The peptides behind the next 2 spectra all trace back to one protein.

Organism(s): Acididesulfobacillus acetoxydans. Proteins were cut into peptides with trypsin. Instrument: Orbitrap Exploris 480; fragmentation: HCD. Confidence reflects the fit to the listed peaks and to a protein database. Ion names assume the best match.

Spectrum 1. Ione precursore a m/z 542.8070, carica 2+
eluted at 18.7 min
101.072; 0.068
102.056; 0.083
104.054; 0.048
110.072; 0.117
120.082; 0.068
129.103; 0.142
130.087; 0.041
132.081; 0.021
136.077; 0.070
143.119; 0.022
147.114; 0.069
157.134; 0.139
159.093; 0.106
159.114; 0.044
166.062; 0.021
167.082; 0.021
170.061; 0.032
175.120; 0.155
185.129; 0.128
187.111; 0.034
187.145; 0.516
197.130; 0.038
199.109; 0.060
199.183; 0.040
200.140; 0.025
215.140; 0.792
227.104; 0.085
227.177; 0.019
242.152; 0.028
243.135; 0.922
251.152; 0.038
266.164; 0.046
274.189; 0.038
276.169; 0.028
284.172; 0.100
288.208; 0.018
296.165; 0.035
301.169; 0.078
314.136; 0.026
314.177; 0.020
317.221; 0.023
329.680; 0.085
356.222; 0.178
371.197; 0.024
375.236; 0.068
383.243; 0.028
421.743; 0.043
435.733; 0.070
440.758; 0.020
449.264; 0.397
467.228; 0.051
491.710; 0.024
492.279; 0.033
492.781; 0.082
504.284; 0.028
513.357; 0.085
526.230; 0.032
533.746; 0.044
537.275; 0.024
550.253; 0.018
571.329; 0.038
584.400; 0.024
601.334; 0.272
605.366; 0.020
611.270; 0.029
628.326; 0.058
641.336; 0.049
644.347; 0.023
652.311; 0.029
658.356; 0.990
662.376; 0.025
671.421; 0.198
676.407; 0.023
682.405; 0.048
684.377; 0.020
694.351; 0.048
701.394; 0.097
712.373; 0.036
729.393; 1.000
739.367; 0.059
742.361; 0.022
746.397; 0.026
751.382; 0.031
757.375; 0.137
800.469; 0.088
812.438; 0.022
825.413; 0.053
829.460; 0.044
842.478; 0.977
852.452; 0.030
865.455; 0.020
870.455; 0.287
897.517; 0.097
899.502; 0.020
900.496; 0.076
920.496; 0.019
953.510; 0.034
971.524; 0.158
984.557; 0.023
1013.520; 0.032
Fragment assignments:
* 175.120 = y1 +R
* 274.189 = y2 +V
* 375.236 = y3 +T
* 504.284 = y4 +E
* 601.334 = y5 +P
* 301.169 = y5++
* 658.356 = y6 +G
* 329.680 = y6++
* 729.393 = y7 +A
* 842.478 = y8 +L
* 421.743 = y8++
* 971.524 = y9 +E
* 243.135 = b2 +LE
* 356.222 = b3 +L
* 712.373 = y7-NH3
* 953.510 = y9-H2O
* 215.140 = a2
* 157.134 = internal LA-CO
* 185.129 = internal LA
* 199.109 = internal PE-CO
* 227.104 = internal PE
* 242.152 = internal LAG
* 371.197 = internal ELAG
* 102.056 = imm E
Proposed sequence: LELAGPETVR
Certainty: 99%
Alternative assignments: none in contention
Likely also present: TLLENMVHK (2+), giving y1 147.114, y2 284.172, y3 383.243, y5 628.326, y6 757.375, y7 870.455

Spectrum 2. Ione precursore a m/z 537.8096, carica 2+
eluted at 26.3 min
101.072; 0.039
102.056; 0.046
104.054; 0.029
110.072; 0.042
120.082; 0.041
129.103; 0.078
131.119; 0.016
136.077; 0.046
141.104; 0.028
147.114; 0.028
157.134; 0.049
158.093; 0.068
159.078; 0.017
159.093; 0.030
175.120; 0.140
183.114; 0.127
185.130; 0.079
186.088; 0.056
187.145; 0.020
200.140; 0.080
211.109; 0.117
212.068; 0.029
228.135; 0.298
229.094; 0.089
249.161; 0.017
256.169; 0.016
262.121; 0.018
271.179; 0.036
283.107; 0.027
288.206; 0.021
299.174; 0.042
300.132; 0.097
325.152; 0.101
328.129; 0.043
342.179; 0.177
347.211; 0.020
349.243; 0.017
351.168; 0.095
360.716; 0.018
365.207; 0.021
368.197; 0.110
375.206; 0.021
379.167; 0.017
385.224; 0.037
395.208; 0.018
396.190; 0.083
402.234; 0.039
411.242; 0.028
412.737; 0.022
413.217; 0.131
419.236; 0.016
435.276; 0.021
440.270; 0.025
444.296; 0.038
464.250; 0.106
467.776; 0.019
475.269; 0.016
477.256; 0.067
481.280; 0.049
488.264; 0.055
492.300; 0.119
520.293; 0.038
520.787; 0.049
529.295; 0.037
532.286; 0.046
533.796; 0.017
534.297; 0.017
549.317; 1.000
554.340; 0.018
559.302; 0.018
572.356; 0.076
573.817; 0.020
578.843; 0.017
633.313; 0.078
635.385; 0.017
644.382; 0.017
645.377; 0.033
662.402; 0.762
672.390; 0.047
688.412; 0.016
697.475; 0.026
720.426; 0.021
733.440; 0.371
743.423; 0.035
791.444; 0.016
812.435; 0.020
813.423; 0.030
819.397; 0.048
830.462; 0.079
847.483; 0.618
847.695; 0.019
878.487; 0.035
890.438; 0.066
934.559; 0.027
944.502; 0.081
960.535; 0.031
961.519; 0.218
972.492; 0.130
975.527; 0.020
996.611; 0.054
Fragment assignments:
* 175.120 = y1 +R
* 288.206 = y2 +I
* 435.276 = y3 +F
* 492.300 = y4 +G
* 549.317 = y5 +G
* 662.402 = y6 +L
* 733.440 = y7 +A
* 847.483 = y8 +N
* 961.519 = y9 +N
* 228.135 = b2 +LN
* 342.179 = b3 +N
* 413.217 = b4 +A
* 158.093 = y1-NH3
* 271.179 = y2-NH3
* 475.269 = y4-NH3
* 532.286 = y5-NH3
* 645.377 = y6-NH3
* 830.462 = y8-NH3
* 944.502 = y9-NH3
* 211.109 = b2-NH3
* 325.152 = b3-NH3
* 395.208 = b4-H2O
* 396.190 = b4-NH3
* 200.140 = a2
* 385.224 = a4
* 529.295 = precursor-NH3++
* 157.134 = internal AL-CO
* 185.130 = internal AL
* 186.088 = internal NA
* 229.094 = internal NN
* 262.121 = internal GGF
* 299.174 = internal NAL
* 300.132 = internal NNA
* 375.206 = internal LGGF
* 120.082 = imm F
Proposed sequence: LNNALGGFIR
Certainty: 99%
Alternative assignments: none in contention

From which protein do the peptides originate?
Proline--tRNA ligase (proS, A0A8S0WQD2).

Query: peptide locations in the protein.
LNNALGGFIR (306-315), LELAGPETVR (316-325).

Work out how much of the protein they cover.
20 of its 574 residues (3%).